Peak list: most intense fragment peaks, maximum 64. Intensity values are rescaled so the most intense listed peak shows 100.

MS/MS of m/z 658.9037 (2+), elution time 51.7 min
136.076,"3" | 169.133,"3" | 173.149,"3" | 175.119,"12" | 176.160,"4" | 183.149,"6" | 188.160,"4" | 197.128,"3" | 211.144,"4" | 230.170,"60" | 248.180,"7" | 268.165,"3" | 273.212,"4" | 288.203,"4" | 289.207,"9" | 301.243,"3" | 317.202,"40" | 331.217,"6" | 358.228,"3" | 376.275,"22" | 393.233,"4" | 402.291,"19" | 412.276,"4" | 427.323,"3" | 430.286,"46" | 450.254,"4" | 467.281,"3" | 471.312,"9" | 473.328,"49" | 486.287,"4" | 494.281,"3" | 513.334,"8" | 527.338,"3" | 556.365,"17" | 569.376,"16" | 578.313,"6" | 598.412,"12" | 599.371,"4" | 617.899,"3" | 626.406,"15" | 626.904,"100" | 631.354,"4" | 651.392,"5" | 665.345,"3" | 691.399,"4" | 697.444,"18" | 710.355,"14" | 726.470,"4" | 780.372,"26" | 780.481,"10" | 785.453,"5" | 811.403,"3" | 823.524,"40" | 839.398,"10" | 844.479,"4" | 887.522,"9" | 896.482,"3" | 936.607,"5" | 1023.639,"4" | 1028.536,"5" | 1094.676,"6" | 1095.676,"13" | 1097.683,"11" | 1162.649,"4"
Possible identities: {"[+229.1629]-SLPVAM[+15.9949]PK[+229.1629]": 0.99}
Formula: C54[13C]8H107N11[15N]2O15S; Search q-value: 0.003
Peak identities:
136.076,"3" ? | 169.133,"3" ? | 173.149,"3" ? | 175.119,"12" ? | 176.160,"4" ? | 183.149,"6" ? | 188.160,"4" ? | 197.128,"3" ? | 211.144,"4" ? | 230.170,"60" whole tag | 248.180,"7" ? | 268.165,"3" internal-PVA | 273.212,"4" ? | 288.203,"4" ? | 289.207,"9" a1 | 301.243,"3" ? | 317.202,"40" b1 | 331.217,"6" ? | 358.228,"3" ? | 376.275,"22" y1 | 393.233,"4" ? | 402.291,"19" a2 | 412.276,"4" b2-H2O | 427.323,"3" ? | 430.286,"46" b2 | 450.254,"4" ? | 467.281,"3" ? | 471.312,"9" ? | 473.328,"49" y2 | 486.287,"4" ? | 494.281,"3" ? | 513.334,"8" ? | 527.338,"3" b3 | 556.365,"17" y3-CH4SO | 569.376,"16" ? | 578.313,"6" ? | 598.412,"12" a4 | 599.371,"4" ? | 617.899,"3" ? | 626.406,"15" b4 | 626.904,"100" precursor-CH4SO²⁺ | 631.354,"4" ? | 651.392,"5" ? | 665.345,"3" ? | 691.399,"4" y4 | 697.444,"18" b5 | 710.355,"14" ? | 726.470,"4" y5-CH4SO | 780.372,"26" ? | 780.481,"10" b6-CH4SO | 785.453,"5" ? | 811.403,"3" ? | 823.524,"40" y6-CH4SO | 839.398,"10" ? | 844.479,"4" b6 | 887.522,"9" y6 | 896.482,"3" ? | 936.607,"5" y7-CH4SO | 1023.639,"4" ? | 1028.536,"5" ? | 1094.676,"6" ? | 1095.676,"13" ? | 1097.683,"11" ? | 1162.649,"4" ?

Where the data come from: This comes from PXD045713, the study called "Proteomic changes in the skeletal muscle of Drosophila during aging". In terms of species, the sample is from Drosophila melanogaster. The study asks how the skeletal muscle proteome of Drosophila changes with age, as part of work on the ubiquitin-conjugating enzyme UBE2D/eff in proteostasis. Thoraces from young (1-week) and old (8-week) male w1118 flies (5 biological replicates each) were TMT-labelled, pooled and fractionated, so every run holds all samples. Digested with trypsin. The measurements used Orbitrap Fusion as the mass spectrometer and HCD for fragmentation.